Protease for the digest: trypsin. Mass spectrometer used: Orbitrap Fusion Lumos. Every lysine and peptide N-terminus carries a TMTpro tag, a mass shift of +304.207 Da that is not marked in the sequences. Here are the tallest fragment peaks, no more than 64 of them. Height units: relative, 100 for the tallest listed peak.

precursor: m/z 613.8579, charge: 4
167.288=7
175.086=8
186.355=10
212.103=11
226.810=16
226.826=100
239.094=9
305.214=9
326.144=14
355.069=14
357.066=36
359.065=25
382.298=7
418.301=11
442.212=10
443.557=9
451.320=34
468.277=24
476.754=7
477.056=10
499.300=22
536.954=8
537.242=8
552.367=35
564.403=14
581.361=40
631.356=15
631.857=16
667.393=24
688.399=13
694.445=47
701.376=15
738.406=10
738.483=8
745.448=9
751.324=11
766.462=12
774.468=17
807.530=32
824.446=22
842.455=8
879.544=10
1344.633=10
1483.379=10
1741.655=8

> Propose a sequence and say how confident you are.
{"YLLLPNNPNMVIVDTK": "very high"}

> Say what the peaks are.
305.214: intact tag, 326.144: int(PNN), 442.212: int(PNMV), 451.320: y1, 468.277: b1, 537.242: int(PNNPN), 552.367: y2, 581.361: b2, 667.393: y3, 694.445: b3, 766.462: y4, 807.530: b4, 879.544: y5